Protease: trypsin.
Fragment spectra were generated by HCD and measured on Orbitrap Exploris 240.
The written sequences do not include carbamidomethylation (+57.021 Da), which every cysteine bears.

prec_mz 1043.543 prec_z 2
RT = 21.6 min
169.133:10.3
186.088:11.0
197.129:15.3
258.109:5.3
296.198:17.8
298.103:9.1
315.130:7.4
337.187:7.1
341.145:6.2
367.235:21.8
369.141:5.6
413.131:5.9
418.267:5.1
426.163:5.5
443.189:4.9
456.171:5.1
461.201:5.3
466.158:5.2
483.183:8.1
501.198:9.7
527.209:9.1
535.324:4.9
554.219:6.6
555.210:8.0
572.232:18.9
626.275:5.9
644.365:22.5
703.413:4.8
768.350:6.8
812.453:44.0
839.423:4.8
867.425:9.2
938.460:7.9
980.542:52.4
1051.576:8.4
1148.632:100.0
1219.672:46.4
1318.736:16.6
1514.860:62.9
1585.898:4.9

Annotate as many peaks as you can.
418.267 = y4; 644.365 = y6 +PE; 812.453 = y8 +PA; 980.542 = y10 +PA; 1051.576 = y11 +A; 1148.632 = y12 +P; 1219.672 = y13 +A; 1318.736 = y14 +V; 1514.860 = y16 +PV; 1585.898 = y17 +A; 186.088 = b2 +GQ; 315.130 = b3 +E; 501.198 = b5 +DA; 572.232 = b6 +A; 768.350 = b8 +PV; 867.425 = b9 +V; 938.460 = b10 +A; 298.103 = b3-NH3; 413.131 = b4-NH3; 483.183 = b5-H2O; 554.219 = b6-H2O; 555.210 = b6-NH3; 839.423 = a9; 169.133 = internal-PV-CO; 197.129 = internal-PV; 258.109 = internal-QE; 296.198 = internal-PVV; 337.187 = internal-APAP; 367.235 = internal-APVV; 535.324 = internal-PVVAPA

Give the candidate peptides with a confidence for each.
{"GQEDAAPVVAPAPAPAPEVATK": "near certain"}